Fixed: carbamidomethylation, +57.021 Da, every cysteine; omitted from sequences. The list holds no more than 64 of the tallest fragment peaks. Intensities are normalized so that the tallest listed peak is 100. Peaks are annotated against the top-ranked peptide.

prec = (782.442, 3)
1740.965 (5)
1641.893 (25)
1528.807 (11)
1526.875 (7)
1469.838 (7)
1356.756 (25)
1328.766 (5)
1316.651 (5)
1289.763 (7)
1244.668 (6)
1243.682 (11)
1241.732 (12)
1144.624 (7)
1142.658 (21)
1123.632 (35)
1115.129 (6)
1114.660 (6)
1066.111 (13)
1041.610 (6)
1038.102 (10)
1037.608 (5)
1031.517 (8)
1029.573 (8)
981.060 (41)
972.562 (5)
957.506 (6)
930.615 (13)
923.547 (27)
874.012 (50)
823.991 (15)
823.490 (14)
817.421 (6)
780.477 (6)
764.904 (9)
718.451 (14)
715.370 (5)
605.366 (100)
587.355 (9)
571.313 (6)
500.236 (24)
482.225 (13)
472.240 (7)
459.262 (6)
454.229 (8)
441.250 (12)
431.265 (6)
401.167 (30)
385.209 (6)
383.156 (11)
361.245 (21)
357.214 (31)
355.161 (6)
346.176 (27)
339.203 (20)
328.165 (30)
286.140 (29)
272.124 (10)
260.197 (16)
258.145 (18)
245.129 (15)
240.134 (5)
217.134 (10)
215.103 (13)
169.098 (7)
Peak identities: 215.103: b2, 217.134: int PF-CO, 245.129: int PF, 260.197: y2, 272.124: b3, 286.140: int N[Deamidated]GL, 328.165: int PFT-H2O, 346.176: int PFT, 357.214: a4, 361.245: y3, 385.209: b4, 401.167: int N[Deamidated]GLD, 459.262: int IPFT, 472.240: a5, 482.225: b5-H2O, 500.236: b5, 587.355: y5-H2O, 605.366: y5, 718.451: y6, 764.904: b14++, 823.490: y14++, 823.991: y14++ iso1, 874.012: y15++, 923.547: y16++, 981.060: y17++, 1037.608: y18++, 1038.102: y18++ iso1, 1066.111: y19++, 1123.632: y20++, 1289.763: y11, 1528.807: b14, 1740.965: b16
Sequences that fit: {"VN[Deamidated]GLDVTSLRPFDLVIPFTIK": "99%"}
Mods: deamidation on N2; Cleavages seen: 13 of 20; Species: Homo sapiens; Residues the ladder does not order: S8-R10, P11-L14, P17-F18, I20-K21

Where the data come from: The sample was sourced from Homo sapiens. Conditions of this sample: material: high-grade serous ovarian tumour tissue; clinical group: high-grade serous ovarian cancer. The technique used to fragment the peptides was HCD.